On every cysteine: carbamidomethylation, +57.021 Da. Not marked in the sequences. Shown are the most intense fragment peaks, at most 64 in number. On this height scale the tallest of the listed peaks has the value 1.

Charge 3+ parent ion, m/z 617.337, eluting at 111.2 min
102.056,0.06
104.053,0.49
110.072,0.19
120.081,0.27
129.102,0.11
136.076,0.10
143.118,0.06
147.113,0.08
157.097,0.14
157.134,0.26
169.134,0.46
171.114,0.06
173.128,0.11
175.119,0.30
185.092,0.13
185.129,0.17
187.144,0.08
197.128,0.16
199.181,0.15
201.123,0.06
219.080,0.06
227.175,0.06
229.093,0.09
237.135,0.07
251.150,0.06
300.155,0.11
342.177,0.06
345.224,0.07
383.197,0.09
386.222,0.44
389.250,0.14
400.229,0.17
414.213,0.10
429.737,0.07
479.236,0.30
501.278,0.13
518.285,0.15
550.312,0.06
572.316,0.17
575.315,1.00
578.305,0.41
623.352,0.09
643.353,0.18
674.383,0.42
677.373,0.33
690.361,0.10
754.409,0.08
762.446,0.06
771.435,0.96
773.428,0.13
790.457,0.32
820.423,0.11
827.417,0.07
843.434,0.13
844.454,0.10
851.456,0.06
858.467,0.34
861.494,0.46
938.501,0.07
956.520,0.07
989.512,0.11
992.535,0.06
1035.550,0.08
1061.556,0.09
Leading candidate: NNLHVVLAMSPVGETLR - almost certain
Modified residues: none
Chemical formula: C80H136N24O24S
Theoretical neutral mass: 1848.9880 Da
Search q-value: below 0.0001
Residues whose order the peaks leave open: G13-E14, T15-L16
Assigned peaks:
102.056,0.06 "E immonium"
104.053,0.49 "M immonium"
110.072,0.19 "H immonium"
120.081,0.27 "unknown"
129.102,0.11 "internal-VG-CO"
136.076,0.10 "unknown"
143.118,0.06 "unknown"
147.113,0.08 "unknown"
157.097,0.14 "internal-VG"
157.134,0.26 "internal-LA-CO"
169.134,0.46 "internal-PV-CO"
171.114,0.06 "unknown"
173.128,0.11 "unknown"
175.119,0.30 "y1"
185.092,0.13 "internal-SP"
185.129,0.17 "internal-LA"
187.144,0.08 "unknown"
197.128,0.16 "internal-PV"
199.181,0.15 "unknown"
201.123,0.06 "unknown"
219.080,0.06 "internal-MS"
227.175,0.06 "unknown"
229.093,0.09 "b2"
237.135,0.07 "internal-HV"
251.150,0.06 "internal-LH"
300.155,0.11 "unknown"
342.177,0.06 "b3"
345.224,0.07 "unknown"
383.197,0.09 "unknown"
386.222,0.44 "y7++"
389.250,0.14 "y3"
400.229,0.17 "unknown"
414.213,0.10 "unknown"
429.737,0.07 "y8++"
479.236,0.30 "b4"
501.278,0.13 "unknown"
518.285,0.15 "unknown"
550.312,0.06 "a5"
572.316,0.17 "unknown"
575.315,1.00 "y5"
578.305,0.41 "b5"
623.352,0.09 "unknown"
643.353,0.18 "unknown"
674.383,0.42 "y6"
677.373,0.33 "b6"
690.361,0.10 "unknown"
754.409,0.08 "y7-NH3"
762.446,0.06 "unknown"
771.435,0.96 "y7"
773.428,0.13 "b7-NH3"
790.457,0.32 "b7"
820.423,0.11 "unknown"
827.417,0.07 "unknown"
843.434,0.13 "unknown"
844.454,0.10 "unknown"
851.456,0.06 "unknown"
858.467,0.34 "y8"
861.494,0.46 "b8"
938.501,0.07 "unknown"
956.520,0.07 "unknown"
989.512,0.11 "y9"
992.535,0.06 "b9"
1035.550,0.08 "unknown"
1061.556,0.09 "b10-H2O"

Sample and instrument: Species sampled: Chlamydomonas reinhardtii. Recorded for this sample: strain: 21gr (CC-1690, mt+); genotype: wild type; material: cilia. Peptides were produced with trypsin as the protease. Recorded with HCD fragmentation (instrument: Q Exactive HF).